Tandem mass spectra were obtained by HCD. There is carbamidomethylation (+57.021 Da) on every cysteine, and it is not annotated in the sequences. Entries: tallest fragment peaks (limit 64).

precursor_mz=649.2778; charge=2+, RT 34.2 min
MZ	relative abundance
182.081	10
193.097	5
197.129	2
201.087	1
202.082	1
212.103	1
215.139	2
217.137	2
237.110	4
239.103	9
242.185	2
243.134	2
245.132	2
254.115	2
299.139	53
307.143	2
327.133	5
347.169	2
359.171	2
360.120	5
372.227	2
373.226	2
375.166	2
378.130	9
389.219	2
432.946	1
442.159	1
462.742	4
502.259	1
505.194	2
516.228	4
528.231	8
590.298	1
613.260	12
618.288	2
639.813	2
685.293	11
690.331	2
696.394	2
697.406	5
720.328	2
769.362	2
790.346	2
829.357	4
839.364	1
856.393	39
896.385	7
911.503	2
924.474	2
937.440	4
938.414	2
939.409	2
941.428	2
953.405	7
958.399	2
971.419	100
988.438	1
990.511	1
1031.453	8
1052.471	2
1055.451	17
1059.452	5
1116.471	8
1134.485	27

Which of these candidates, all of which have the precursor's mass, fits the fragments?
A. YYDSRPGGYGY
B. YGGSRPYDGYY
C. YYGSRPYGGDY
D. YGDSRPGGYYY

A: YYDSRPGGYGY. In terms of matched b and y ions, the counts are 14 for A, 6 for B, 5 for C and 5 for D.

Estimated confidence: high
Fragment matches: 971.419 -> y9, 299.139 -> a2, 856.393 -> y8, 1134.485 -> y10, 613.260 -> y6, 685.293 -> b5, 182.081 -> y1, 239.103 -> y2, 1031.453 -> a9, 1116.471 -> b10, 953.405 -> y9-H2O, 896.385 -> b8, 1059.452 -> b9, 327.133 -> b2, 769.362 -> y7, 375.166 -> internal-PGGY, 212.103 -> internal-PGG, 442.159 -> b3, 839.364 -> b7